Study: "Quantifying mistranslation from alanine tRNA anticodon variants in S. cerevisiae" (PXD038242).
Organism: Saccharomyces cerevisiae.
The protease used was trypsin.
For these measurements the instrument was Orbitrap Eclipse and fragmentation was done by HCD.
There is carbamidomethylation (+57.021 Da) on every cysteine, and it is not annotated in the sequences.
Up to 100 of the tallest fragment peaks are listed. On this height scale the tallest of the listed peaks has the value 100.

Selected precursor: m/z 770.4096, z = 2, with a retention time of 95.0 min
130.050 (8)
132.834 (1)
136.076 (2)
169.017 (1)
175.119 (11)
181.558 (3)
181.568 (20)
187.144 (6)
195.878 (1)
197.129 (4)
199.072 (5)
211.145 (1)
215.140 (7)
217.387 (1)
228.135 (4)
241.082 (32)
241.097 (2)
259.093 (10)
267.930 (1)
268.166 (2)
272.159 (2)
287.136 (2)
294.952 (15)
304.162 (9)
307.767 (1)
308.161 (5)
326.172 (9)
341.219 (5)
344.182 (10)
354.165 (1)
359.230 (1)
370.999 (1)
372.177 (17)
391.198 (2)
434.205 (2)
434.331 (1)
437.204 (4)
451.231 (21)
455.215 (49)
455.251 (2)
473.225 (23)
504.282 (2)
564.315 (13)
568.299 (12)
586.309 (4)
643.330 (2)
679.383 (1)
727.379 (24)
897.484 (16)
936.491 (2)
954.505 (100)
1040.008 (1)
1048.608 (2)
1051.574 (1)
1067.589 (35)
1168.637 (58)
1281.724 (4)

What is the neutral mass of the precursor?
The m/z less the proton mass (1.00728), all multiplied by 2, is 1538.805 Da.

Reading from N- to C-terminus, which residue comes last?
Arginine, R.

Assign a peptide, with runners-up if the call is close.
(+42.01)-SEITLGK(+42.01)YLFER
Confidence: 99%

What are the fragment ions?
[(130.050, "b1"), (136.076, "imm. Y"), (175.119, "y1"), (187.144, "int. IT-CO"), (197.129, "int. IT-H2O"), (215.140, "int. IT"), (228.135, "int. GK(+42.01)"), (241.082, "b2-H2O"), (259.093, "b2"), (272.159, "int. TLG"), (287.136, "y2-NH3"), (304.162, "y2"), (341.219, "int. LGK(+42.01)"), (344.182, "a3"), (354.165, "b3-H2O"), (372.177, "b3"), (391.198, "int. GK(+42.01)Y"), (434.205, "y3-NH3"), (451.231, "y3"), (455.215, "b4-H2O"), (473.225, "b4"), (504.282, "int. LGK(+42.01)Y"), (564.315, "y4"), (568.299, "b5-H2O"), (586.309, "b5"), (643.330, "b6"), (727.379, "y5"), (897.484, "y6"), (936.491, "y7-H2O"), (954.505, "y7"), (1067.589, "y8"), (1168.637, "y9"), (1281.724, "y10")]

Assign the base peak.
Ion: y7. m/z: 954.505. Corresponds to the last 7 residues (GKYLFER), charge 1+.